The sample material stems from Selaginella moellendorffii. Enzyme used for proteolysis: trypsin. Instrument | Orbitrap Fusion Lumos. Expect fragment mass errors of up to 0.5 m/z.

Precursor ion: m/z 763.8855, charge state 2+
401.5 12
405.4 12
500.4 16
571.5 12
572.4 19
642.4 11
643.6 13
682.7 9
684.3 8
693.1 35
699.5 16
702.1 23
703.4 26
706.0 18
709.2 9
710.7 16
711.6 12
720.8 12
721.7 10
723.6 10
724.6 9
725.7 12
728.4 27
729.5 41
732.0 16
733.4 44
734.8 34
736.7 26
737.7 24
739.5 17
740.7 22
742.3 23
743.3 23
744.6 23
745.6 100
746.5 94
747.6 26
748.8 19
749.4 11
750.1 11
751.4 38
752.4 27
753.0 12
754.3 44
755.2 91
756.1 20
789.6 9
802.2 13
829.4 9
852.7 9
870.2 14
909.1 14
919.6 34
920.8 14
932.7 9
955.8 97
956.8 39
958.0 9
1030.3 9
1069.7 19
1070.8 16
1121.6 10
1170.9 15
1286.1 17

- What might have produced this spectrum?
  AAVDTNPEFQGHIK (0.99)

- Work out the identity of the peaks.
  572.4 [b6]; 643.6 [y11++]; 693.1 [y12++]; 729.5 [y6]; 755.2 [p-H2O++]; 955.8 [y8]; 956.8 [y8 13C]; 1069.7 [y9]; 1070.8 [y9 13C]; 1170.9 [y10]

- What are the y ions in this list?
  y6, y8, y9, y10, y11 and y12.